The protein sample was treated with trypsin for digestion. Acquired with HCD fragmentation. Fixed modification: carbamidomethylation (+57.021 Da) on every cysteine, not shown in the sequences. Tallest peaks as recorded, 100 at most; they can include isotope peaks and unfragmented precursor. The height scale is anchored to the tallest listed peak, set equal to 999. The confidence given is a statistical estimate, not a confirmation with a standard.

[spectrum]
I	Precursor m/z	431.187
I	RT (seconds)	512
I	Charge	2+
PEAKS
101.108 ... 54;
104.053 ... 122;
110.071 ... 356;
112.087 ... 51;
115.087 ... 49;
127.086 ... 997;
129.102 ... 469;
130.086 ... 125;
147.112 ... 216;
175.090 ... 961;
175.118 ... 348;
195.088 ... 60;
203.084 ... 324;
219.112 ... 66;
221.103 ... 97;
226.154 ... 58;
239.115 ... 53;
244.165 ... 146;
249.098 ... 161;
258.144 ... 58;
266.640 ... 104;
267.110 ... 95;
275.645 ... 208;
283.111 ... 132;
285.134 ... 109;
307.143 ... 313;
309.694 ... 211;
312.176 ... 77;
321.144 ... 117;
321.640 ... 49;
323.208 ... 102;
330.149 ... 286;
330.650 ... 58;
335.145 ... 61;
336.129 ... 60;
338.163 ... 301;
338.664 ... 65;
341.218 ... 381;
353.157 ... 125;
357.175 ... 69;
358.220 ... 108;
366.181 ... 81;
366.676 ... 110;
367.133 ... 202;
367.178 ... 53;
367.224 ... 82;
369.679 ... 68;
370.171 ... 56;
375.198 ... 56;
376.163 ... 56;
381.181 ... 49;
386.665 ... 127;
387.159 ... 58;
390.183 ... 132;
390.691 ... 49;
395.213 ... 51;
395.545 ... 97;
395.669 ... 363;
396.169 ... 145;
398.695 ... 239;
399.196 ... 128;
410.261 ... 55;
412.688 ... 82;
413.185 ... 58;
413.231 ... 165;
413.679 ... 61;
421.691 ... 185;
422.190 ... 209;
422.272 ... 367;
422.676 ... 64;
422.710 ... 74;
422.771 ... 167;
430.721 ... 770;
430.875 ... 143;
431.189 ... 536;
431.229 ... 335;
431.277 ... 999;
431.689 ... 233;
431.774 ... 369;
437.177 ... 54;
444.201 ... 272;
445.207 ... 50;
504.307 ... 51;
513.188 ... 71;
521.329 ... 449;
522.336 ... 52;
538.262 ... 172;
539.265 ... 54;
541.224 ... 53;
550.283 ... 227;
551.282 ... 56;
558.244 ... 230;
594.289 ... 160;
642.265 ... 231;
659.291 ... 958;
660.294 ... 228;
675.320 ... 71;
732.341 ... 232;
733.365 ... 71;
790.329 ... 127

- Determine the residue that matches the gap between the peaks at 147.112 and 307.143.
  A difference of 160.031 is observed; it matches cysteine (C) with carbamidomethylation, residue mass 160.031.

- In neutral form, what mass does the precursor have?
  860.359 Da, where the mass equals 2 times (m/z − 1.00728).

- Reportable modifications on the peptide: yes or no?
  No reportable modification.

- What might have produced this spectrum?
  AMTNHCK
Reliability: 99%

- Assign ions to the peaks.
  [(101.108, "immonium K"), (104.053, "immonium M"), (110.071, "immonium H"), (129.102, "y1-H2O"), (130.086, "y1-NH3"), (147.112, "y1"), (175.090, "a2"), (203.084, "b2"), (307.143, "y2"), (321.144, "y5-H2O^2"), (330.149, "y5^2"), (330.650, "y5^2+i"), (335.145, "int(TNH-H2O)"), (353.157, "int(TNH)"), (386.665, "y6-H2O^2"), (387.159, "y6-NH3^2"), (395.669, "y6^2"), (396.169, "y6^2+i"), (422.676, "p-NH3^2"), (431.189, "p^2"), (431.689, "p^2+i"), (444.201, "y3"), (445.207, "y3+i"), (513.188, "int(TNHC)"), (558.244, "y4"), (642.265, "y5-NH3"), (659.291, "y5"), (660.294, "y5+i"), (790.329, "y6")]

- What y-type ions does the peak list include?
  y1, y2, y3, y4, y5 and y6.